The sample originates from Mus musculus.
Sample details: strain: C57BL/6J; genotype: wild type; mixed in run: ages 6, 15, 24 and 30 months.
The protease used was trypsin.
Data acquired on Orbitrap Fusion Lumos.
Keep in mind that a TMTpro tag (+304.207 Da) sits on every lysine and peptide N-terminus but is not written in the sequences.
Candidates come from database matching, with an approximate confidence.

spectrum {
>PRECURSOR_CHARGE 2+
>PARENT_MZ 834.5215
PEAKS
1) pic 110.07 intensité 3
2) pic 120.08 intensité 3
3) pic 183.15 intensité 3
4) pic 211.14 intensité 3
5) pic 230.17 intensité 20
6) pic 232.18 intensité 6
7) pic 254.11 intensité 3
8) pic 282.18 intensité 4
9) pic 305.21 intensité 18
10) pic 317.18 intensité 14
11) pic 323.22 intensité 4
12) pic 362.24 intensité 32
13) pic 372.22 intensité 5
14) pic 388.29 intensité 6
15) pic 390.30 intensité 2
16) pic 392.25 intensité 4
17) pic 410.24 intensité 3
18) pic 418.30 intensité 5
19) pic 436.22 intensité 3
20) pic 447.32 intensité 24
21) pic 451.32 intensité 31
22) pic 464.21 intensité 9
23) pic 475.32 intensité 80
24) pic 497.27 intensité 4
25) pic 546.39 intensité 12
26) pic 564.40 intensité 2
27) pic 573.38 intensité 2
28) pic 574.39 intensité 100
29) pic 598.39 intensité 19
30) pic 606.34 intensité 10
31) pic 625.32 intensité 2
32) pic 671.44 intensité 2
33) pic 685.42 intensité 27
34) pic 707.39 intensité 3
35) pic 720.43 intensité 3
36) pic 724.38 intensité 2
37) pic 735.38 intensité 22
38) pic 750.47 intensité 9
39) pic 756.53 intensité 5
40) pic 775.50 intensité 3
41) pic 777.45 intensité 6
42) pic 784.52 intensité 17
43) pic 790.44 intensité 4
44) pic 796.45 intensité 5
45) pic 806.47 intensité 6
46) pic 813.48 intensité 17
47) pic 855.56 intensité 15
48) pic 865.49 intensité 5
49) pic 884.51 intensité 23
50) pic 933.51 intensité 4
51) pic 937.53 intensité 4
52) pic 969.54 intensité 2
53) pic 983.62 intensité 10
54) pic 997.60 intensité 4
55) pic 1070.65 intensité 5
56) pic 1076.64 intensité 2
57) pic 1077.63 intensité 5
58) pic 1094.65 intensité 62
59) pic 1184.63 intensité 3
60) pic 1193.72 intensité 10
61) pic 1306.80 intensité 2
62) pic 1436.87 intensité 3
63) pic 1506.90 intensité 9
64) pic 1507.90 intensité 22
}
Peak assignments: 574.39 (b3); 475.32 (b2); 1094.65 (y7); 362.24 (b1); 451.32 (y1); 685.42 (y3); 447.32 (a2); 884.51 (y5); 598.39 (y2); 305.21 (whole tag); 784.52 (b5); 813.48 (y4); 855.56 (b6); 546.39 (a3); 1193.72 (y8); 983.62 (b7); 1077.63 (y7-NH3); 756.53 (a5); 796.45 (y4-NH3); 1070.65 (b8); 282.18 (int(PLA)); 497.27 (int(PLAQS)); 997.60 (y6); 183.15 (int(PL-CO)); 211.14 (int(PL)); 410.24 (int(PLAQ)); 120.08 (immonium F); 1306.80 (y9); 1076.64 (y7-H2O); 671.44 (b4)
First choice: GIVPLAQSFK, 0.99
Modified residues: only the fixed ones; Elemental formula: C66[13C]14H132N14[15N]4O19; Calculated mass: 1667.0267 Da; Error: +1.0 ppm; Bond coverage: 9 of 9; Order not shown by the fragments: none